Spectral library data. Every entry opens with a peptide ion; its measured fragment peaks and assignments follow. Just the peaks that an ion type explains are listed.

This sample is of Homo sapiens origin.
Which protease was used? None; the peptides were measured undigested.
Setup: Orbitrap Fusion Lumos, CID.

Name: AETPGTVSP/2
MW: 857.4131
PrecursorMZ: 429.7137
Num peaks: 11
201.0871 11 b2
203.1027 42 y2
302.1345 62 b3
302.1710 9 y3
557.2562 5 b6
557.2932 100 y6
638.3143 14 b7-H2O
656.3251 50 b7
658.3424 4 y7
725.3471 28 b8-H2O
743.3569 35 b8
Assignment confidence: 99%

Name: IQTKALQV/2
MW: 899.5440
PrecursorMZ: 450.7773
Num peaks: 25
225.1232 14 b2-NH3
228.1340 7 y2-H2O
229.1185 4 y2-NH3
242.1498 36 b2
246.1443 5 y2
313.1875 3 internal ALQ
343.1978 5 b3
359.2294 3 y3
383.2341 29 b7-H2O^2
383.7309 12 b7-NH3^2
385.2311 5 y7-H2O^2
392.2396 43 b7^2
394.2358 5 y7^2
430.2656 4 y4
542.3297 7 b5
558.3610 6 y5
637.4036 4 b6-H2O
642.3820 4 y6-NH3
655.4160 12 b6
659.4089 100 y6
765.4626 4 b7-H2O
769.4585 3 y7-H2O
770.4456 3 y7-NH3
783.4725 13 b7
787.4677 4 y7
Assignment confidence: 99%

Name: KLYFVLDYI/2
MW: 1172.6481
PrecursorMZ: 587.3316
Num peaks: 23
242.1852 2 b2
251.1024 15 internal DY-CO
279.0969 17 internal DY
295.1648 23 y2
392.1816 12 y3-H2O
405.2494 17 b3
410.1919 23 y3
440.2509 2 b7^2
505.2654 16 y4-H2O
521.7839 32 b8^2
523.2761 59 y4
552.3179 23 b4
604.3341 5 y5-H2O
622.3445 16 y5
651.3870 91 b5
751.4021 4 y6-H2O
764.4708 69 b6
769.4141 16 y6
879.4984 68 b7
914.4633 4 y7-H2O
932.4796 7 y7
1027.5536 3 y8-H2O
1042.5616 100 b8
Assignment confidence: 99%